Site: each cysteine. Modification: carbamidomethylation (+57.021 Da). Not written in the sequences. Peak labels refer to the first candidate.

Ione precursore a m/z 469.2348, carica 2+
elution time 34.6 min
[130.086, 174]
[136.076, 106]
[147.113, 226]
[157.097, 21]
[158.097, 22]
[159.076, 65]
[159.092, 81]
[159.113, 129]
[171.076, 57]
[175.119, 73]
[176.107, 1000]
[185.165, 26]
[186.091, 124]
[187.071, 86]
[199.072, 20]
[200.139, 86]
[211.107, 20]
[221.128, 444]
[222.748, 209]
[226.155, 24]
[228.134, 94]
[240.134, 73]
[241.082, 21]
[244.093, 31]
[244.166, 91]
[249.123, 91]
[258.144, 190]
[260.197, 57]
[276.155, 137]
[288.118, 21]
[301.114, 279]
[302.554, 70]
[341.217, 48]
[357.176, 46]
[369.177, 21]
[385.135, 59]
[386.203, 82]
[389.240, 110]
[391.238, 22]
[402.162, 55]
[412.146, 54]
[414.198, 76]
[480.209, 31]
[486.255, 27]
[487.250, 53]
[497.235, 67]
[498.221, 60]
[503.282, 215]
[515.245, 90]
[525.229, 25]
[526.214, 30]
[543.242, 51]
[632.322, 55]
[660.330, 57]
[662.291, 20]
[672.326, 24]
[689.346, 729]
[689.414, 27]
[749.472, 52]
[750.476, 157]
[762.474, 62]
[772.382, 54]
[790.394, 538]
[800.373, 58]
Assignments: y(1) +K = 147.11 | y(2) +E = 276.16 | y(3) +L = 389.24 | y(4) +N = 503.28 | y(5) +E = 632.32 | y(6) +G = 689.35 | y(7) +T = 790.39 | b(2) +FT = 249.12 | y(1)-NH3 = 130.09 | y(2)-H2O = 258.14 | y(4)-NH3 = 486.26 | y(7)-H2O = 772.38 | a(2) = 221.13 | int(TG) = 159.08 | int(GE) = 187.07 | int(NL-CO) = 200.14 | int(NL) = 228.13 | int(EN) = 244.09 | int(TGE) = 288.12 | int(GEN) = 301.11 | int(ENL) = 357.18 | int(TGEN) = 402.16 | int(GENL) = 414.20
Matches:
- FTGENLEK (99%)
Error: -0.2 ppm
Explained intensity: 53%
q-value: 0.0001
Residues the ladder does not order: none

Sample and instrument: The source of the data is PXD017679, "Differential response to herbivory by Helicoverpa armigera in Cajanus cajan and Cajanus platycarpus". Taxon: Cajanus cajan. enzyme=trypsin. MS/MS acquired on Q Exactive HF.